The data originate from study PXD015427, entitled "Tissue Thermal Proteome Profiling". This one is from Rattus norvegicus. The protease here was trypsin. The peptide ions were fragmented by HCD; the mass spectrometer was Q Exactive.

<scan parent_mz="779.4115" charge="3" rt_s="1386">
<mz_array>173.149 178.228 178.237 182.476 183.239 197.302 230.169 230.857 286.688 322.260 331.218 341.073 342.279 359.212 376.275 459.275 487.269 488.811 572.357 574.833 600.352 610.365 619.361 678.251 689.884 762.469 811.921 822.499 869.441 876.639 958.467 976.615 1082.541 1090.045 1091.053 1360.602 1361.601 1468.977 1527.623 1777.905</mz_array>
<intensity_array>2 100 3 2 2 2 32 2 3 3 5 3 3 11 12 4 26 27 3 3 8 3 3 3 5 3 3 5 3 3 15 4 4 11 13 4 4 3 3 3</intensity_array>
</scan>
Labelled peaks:
m/z 376.275: y1
m/z 976.615: y5
m/z 488.811: y5^2
m/z 574.833: y7^2
m/z 689.884: y9^2
m/z 811.921: y11^2
m/z 359.212: b1
m/z 487.269: b2
m/z 600.352: b3
m/z 958.467: b6
m/z 1360.602: b10
m/z 331.218: a1
m/z 459.275: a2
m/z 572.357: a3
m/z 230.169: whole tag
m/z 1361.601: b10 iso1
Proposed peptide: [+229.1629]-EQINEDTEGDGGEK[+229.1629]K[+229.1629]
Confidence: very strong
Molecular formula: C89[13C]12H165N22[15N]3O37
Calculated monoisotopic mass: 2335.2112 Da
Precursor error: +0.6 ppm
Share of listed intensity explained: 47%
Backbone bonds with an ion: 8 of 14
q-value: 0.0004
Order not fixed by the main ion series: E5-D6, T7-E8, G9-D10, G11-K14